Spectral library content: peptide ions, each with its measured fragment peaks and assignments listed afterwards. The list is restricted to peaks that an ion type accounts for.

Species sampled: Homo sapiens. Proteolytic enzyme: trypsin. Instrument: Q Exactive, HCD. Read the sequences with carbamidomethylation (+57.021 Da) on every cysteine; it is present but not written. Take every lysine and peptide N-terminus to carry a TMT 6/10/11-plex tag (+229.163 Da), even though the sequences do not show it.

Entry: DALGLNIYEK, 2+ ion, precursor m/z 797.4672
230.170(100) <whole tag>
345.197(63) <b1>
813.468(60) <b6>
376.276(59) <y1>
416.234(56) <b2>
586.340(45) <b4>
668.383(39) <y3>
529.319(37) <b3>
699.424(29) <b5>
388.239(29) <a2>
505.319(27) <y2>
926.551(22) <b7>
1065.617(21) <y7>
895.510(20) <y5>
501.324(15) <a3>
671.430(14) <a5>
781.467(14) <y4>
1249.738(12) <y9>
136.076(11) <Y immonium>
1089.616(10) <b8>
1218.656(10) <b9>
788.956(8) <parent-NH3^2>
1178.698(7) <y8>
898.559(6) <a7>
785.474(6) <a6>
1008.591(6) <y6>
788.460(5) <parent-H2O^2>
285.155(4) <GLN internal>
228.134(4) <LN internal>
878.484(3) <y5-NH3>
200.140(3) <LN-CO internal>
487.307(3) <y2-H2O>
398.240(3) <LGLN internal>
795.459(2) <b6-H2O>
1061.620(2) <a8>
1072.585(2) <b8-NH3>
242.150(2) <ALG internal>
1048.585(2) <y7-NH3>
Certainty: 99%

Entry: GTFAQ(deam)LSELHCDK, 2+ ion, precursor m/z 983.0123
230.170(100) <whole tag>
376.276(96) <y1>
788.392(59) <y4>
651.333(51) <y3>
1064.545(51) <b8>
120.081(46) <F immonium>
1177.634(32) <b9>
1036.548(25) <a8>
491.302(25) <y2>
901.473(24) <y5>
1314.695(21) <b10>
1589.747(18) <b12>
935.505(17) <b7>
1149.634(16) <a9>
1030.526(13) <y6>
974.004(7) <parent-H2O^2>
1099.544(6) <y7-H2O>
606.813(4) <y8-H2O^2>
Certainty: 90%

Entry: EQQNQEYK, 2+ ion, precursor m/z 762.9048
230.170(100) <whole tag>
359.212(56) <b1>
754.393(45) <parent-NH3^2>
376.275(31) <y1>
539.339(29) <y2>
986.470(25) <b6>
857.430(24) <b5>
487.271(23) <b2>
729.370(22) <b4>
668.382(21) <y3>
615.330(18) <b3>
331.217(12) <a1>
958.476(11) <a6>
1038.539(9) <y6>
910.486(8) <y5>
459.277(7) <a2>
829.435(7) <a5>
893.463(6) <y5-NH3>
Certainty: 99%